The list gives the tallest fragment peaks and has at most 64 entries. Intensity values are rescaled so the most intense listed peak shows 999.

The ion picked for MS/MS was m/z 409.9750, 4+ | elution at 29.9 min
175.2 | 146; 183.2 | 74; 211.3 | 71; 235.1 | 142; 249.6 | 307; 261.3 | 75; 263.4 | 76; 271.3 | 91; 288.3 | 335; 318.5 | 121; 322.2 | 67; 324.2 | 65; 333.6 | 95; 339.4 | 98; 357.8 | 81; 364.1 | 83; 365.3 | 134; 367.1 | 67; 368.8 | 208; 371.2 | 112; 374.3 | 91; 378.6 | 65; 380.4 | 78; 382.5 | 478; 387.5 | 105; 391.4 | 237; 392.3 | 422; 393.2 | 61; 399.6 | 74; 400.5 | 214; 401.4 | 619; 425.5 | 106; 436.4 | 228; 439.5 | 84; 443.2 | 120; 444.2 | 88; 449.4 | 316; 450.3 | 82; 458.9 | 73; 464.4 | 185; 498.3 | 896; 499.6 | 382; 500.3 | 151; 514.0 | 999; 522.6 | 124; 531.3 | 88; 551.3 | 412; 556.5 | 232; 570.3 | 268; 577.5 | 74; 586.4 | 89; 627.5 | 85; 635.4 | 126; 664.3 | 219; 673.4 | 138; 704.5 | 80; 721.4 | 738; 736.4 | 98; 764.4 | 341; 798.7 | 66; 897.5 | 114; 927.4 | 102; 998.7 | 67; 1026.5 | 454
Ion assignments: 175.2: y1, 288.3: y2, 401.4: y3, 498.3: y4, 371.2: y6^2, 263.4: b2, 897.5: b7, 449.4: b7^2, 1026.5: b8, 514.0: b8^2, 570.3: b9^2, 764.4: b6-H2O
Proposed peptides: {"VYHERPDEIPLLR": "99%"}
Modified residues: none; Bond coverage: 7 of 12; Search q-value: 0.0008; Observed mass: 1635.871 Da; Order not shown by the fragments: V1-Y2, H3-D7

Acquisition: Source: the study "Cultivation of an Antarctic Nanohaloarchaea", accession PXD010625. Sample conditions: run type: fraction series; organism: Candidatus Nanohaloarchaeum antarcticus with Halorubrum lacusprofundi (enrichment co-culture); material: cells (whole cell protein extract); extract: SDS-PAGE gel slice, in-gel trypsin digest; fraction: gel slice 175-315 kDa. Digestion enzyme: trypsin. Instrument for these spectra: Orbitrap Fusion Lumos. Fragment masses are of low resolution, good to about 0.5 m/z.